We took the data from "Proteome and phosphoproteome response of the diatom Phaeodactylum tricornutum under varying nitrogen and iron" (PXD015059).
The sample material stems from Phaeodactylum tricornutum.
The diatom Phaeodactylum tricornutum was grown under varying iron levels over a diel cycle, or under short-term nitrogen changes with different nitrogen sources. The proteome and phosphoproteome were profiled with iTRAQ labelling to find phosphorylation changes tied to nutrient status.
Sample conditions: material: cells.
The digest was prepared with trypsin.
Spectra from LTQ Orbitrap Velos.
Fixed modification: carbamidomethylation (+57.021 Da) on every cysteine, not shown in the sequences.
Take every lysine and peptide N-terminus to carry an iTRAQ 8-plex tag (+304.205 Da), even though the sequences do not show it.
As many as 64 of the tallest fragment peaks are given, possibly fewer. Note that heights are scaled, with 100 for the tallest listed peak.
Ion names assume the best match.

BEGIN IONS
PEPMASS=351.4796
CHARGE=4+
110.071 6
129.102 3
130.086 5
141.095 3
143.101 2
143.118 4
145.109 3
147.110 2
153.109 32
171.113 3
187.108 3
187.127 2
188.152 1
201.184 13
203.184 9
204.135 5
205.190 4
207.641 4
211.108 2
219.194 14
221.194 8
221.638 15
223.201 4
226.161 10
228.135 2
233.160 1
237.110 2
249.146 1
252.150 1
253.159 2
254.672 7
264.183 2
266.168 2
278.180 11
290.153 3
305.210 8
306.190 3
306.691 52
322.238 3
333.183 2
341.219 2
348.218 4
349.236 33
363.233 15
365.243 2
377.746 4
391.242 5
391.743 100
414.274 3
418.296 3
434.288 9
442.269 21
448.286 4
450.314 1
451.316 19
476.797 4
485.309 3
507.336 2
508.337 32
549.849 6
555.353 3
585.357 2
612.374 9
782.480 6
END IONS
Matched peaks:
- y1 +K, 451.316
- y1(2+), 226.161
- y2 +G, 508.337
- y2(2+), 254.672
- b1 +H, 442.269
- b1(2+), 221.638
- b2 +L, 555.353
- b2(2+), 278.180
- b3 +G, 612.374
- b3(2+), 306.691
- b4(2+) +I, 363.233
- b5 +G, 782.480
- b5(2+), 391.743
- b6(2+) +L, 448.286
- b7(2+) +G, 476.797
- y1-17, 434.288
- a1, 414.274
- int LG-28, 143.118
- int LG, 171.113
- int GIG, 228.135
- int LGIG, 341.219
- imm. H, 110.071
- tag ion, 305.210
Plausible peptides:
#1 HLGIGLGK: 99%
Mods: only the fixed ones
Formula: C50[13C]14H111N17[15N]2O15
Precursor error: -1.7 ppm
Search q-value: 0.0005
Protein: ribose-phosphate diphosphokinase (PTTT1_LOCUS5190, A0A8J9X358)
Protein positions: 10-17
Precursor neutral mass: 1401.889 Da
Residues the ladder does not order: none